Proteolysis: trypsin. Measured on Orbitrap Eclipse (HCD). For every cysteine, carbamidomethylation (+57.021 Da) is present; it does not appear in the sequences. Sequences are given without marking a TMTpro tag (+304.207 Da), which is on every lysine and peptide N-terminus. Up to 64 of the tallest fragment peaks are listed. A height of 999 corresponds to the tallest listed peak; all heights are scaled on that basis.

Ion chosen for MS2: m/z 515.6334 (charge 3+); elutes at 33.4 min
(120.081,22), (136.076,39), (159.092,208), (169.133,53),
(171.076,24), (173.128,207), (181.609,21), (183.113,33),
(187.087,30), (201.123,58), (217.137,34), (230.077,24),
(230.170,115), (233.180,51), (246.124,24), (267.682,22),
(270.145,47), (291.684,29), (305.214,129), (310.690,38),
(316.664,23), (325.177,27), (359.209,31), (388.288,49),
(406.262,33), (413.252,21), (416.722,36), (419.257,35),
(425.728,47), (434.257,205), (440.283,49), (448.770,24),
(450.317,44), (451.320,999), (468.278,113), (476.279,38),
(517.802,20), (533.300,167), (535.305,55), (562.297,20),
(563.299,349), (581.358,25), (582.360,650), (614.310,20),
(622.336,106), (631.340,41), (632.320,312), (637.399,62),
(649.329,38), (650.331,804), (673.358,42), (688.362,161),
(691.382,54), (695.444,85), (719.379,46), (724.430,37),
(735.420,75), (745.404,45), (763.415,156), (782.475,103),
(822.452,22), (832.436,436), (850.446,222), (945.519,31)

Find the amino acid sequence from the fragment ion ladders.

Precursor: m/z 515.6334; charge: 3+; neutral mass: 1543.878 Da.

y ladder (C-terminus first), start = water + proton (19.018):
y1 451.320: +432.302 = K(+304.21)
y2 582.360: +131.040 = M
y3 695.444: +113.084 = L/I
y4 782.475: +87.031 = S
Interval from the last y ion to the full peptide (MH+): 762.41 = residues not identified by this step

With a proton (1.007) as the starting point, the b ladder from the N-terminus reads:
b1 434.257: +433.250 = E with the terminal +304.21
b2 563.299: +129.042 = E
b3 650.331: +87.032 = S
b4 763.415: +113.084 = L/I
b5 850.446: +87.031 = S
Last b ion to MH+ minus water: 676.43 = residues not identified by this step

It matches EESISLMK, which is 1543.878 Da by calculation. The masses do not tell L from I, so that choice is not read from the ladders.

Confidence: near certain, 99%
Ions assigned:
451.320: y1+
650.331: b3+
582.360: y2+
832.436: b5-H2O+
563.299: b2+
632.320: b3-H2O+
850.446: b5+
173.128: int. SI-CO
434.257: b1+
763.415: b4+
305.214: whole tag
622.336: a3+
782.475: y4+
695.444: y3+
735.420: a4+
201.123: int. SI
535.305: a2+
745.404: b4-H2O+
406.262: a1+
183.113: int. SI-H2O
945.519: b6-H2O+
291.684: y2++
822.452: a5+